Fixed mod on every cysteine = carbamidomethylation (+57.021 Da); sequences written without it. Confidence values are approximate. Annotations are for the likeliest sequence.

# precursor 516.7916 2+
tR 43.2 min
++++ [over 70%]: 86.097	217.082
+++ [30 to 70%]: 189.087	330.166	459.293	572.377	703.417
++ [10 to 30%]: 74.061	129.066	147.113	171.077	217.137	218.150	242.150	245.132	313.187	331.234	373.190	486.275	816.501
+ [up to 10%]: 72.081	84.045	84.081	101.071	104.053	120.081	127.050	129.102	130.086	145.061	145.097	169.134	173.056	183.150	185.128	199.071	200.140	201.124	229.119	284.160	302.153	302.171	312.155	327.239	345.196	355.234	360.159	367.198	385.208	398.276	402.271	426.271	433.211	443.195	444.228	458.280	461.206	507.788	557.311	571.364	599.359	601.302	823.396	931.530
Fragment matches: {"74.061": "a1", "84.081": "immonium K-NH3", "86.097": "immonium L/I", "101.071": "int(GA-CO)", "104.053": "immonium M", "129.066": "int(GA)", "129.102": "y1-H2O", "130.086": "y1-NH3", "147.113": "y1", "185.128": "int(AI)", "189.087": "a2", "199.071": "b2-H2O", "200.140": "y2-H2O", "201.124": "y2-NH3", "217.082": "b2", "217.137": "int(LM-CO)", "218.150": "y2", "229.119": "int(DL)", "242.150": "int(IGA)", "245.132": "int(LM)", "302.153": "int(MIG)", "302.171": "a3", "312.155": "b3-H2O", "313.187": "int(GAIA)", "330.166": "b3", "331.234": "y3", "355.234": "int(IGAI)", "360.159": "int(DLM)", "373.190": "int(MIGA)", "402.271": "y4", "433.211": "a4", "443.195": "b4-H2O", "459.293": "y5", "461.206": "b4", "507.788": "prec-H2O++", "572.377": "y6", "703.417": "y7", "816.501": "y8", "931.530": "y9"}
Call: TDLMIGAIAK
How sure: 99%
Modified residues: none | Calculated mass: 1031.5685 Da | Matched intensity: 85% | Backbone bonds with an ion: 9 of 9 | Protein match: Trigger factor (tig, Q55511) | Order not shown by the fragments: none

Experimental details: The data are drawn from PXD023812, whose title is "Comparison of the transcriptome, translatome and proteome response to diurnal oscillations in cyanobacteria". The sample comes from Synechocystis sp. PCC 6803 substr. GT-I. The protease here was trypsin. Instrument: Q Exactive HF; fragmentation: HCD.